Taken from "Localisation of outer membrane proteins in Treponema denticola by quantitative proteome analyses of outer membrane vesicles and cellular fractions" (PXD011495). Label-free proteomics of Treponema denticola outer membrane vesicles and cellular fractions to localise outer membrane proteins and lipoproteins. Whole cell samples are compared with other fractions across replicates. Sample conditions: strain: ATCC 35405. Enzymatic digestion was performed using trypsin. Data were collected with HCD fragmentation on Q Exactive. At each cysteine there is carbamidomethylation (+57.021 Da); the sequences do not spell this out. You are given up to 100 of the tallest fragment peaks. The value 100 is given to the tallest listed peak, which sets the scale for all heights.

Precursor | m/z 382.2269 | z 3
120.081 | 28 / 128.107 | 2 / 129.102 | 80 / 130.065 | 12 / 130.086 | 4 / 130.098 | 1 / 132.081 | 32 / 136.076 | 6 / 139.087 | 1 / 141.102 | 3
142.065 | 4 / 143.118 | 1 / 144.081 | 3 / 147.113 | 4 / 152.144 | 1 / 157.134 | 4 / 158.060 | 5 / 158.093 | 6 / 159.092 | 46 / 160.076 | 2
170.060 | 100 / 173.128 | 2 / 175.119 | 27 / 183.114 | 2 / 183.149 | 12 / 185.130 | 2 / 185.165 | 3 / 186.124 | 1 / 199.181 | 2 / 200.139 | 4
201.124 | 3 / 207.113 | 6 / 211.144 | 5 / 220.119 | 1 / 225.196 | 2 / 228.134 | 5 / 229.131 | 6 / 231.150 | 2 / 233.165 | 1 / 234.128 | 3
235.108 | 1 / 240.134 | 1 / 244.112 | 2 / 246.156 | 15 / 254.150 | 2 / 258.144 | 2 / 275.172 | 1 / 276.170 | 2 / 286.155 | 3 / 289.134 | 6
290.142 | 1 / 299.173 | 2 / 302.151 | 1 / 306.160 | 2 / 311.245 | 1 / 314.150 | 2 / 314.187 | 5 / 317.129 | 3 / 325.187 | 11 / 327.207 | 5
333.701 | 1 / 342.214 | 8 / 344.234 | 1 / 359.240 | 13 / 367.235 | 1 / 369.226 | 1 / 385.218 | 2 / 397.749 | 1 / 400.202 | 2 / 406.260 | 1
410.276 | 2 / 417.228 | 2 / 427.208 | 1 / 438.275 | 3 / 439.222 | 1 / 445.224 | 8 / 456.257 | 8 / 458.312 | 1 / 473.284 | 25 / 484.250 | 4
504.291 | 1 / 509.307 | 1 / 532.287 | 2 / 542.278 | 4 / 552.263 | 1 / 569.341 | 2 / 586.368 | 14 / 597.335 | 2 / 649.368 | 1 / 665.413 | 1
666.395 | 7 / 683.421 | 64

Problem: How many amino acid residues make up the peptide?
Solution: Residue count: 9.

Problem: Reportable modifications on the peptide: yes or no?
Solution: No, none to report.

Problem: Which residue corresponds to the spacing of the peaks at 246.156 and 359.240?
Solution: Taking the difference yields 113.084, in agreement with leucine or isoleucine (L/I), residue mass 113.084.

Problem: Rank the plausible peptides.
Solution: WFKPLNLAR
Reliability: 99%

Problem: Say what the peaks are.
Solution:
175.119	y1 +R
246.156	y2 +A
359.240	y3 +L
473.284	y4 +N
586.368	y5 +L
683.421	y6 +P
342.214	y6(2+)
406.260	y7(2+) +K
158.093	y1-NH3
229.131	y2-NH3
456.257	y4-NH3
569.341	y5-NH3
666.395	y6-NH3
333.701	y6-NH3(2+)
397.749	y7-NH3(2+)
445.224	b3-NH3
542.278	b4-NH3
306.160	a2
157.134	internal LA-CO
183.149	internal PL-CO
185.130	internal LA
200.139	internal LN-CO
211.144	internal PL
228.134	internal LN
276.170	internal FK
299.173	internal NLA
325.187	internal PLN
438.275	internal PLNL
509.307	internal PLNLA
120.081	F immonium
159.092	W immonium

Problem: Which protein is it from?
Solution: Lipoprotein, putative (TDE_1246, Q73NA9), residues 828 to 836.

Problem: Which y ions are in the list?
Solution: y1, y2, y3, y4, y5, y6 and y7.

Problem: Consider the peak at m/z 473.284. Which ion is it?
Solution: The peak at m/z 473.284 is y4: the last 4 residues (NLAR), charge 1+.

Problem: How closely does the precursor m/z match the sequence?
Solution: We calculate m/z 382.2257, so the error is +3.1 ppm.